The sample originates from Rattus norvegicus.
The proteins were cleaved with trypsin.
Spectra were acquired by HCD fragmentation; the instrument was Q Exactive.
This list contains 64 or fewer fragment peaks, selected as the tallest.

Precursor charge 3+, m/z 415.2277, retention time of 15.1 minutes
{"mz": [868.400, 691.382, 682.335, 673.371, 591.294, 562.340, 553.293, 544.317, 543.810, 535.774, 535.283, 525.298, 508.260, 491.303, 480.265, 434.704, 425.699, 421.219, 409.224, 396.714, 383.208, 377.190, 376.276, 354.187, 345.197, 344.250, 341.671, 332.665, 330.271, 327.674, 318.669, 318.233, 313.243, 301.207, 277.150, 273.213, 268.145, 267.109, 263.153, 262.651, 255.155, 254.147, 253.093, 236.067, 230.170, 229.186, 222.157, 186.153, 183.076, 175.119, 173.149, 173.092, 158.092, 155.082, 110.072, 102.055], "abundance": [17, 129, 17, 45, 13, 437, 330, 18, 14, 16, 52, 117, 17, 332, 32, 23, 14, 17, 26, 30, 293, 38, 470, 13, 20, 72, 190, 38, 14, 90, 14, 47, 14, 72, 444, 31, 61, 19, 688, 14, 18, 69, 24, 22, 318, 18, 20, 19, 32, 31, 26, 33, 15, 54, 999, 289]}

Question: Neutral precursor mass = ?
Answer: Applying (m/z − 1.00728) × 3 yields 1242.661 Da.

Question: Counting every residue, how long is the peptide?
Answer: The peptide is 7 residues long.

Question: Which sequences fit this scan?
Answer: [TMT6plex]-ADHEADK[TMT6plex]
How sure: very strong, 99%

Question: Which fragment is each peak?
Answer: 102.055 immonium E, 110.072 immonium H, 230.170 cleaved tag, 253.093 int DH, 267.109 int HE, 268.145 b3-H2O 2+, 273.213 a1, 277.150 b3 2+, 301.207 b1, 332.665 b4-H2O 2+, 341.671 b4 2+, 376.276 y1, 377.190 b5 2+, 409.224 p-H2O 3+, 425.699 b6-H2O 2+, 434.704 b6 2+, 491.303 y2, 525.298 a3, 535.283 b3-H2O, 553.293 b3, 562.340 y3, 673.371 y4-H2O, 682.335 b4, 691.382 y4, 868.400 b6

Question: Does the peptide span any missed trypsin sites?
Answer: No missed sites.

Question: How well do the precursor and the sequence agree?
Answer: That is an error of +0.2 ppm, since the calculated m/z is 415.2276.

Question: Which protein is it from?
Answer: Rho-associated protein kinase 2 (Rock2, Q62868), residues 519 to 525.

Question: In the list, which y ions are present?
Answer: y1, y2, y3 and y4.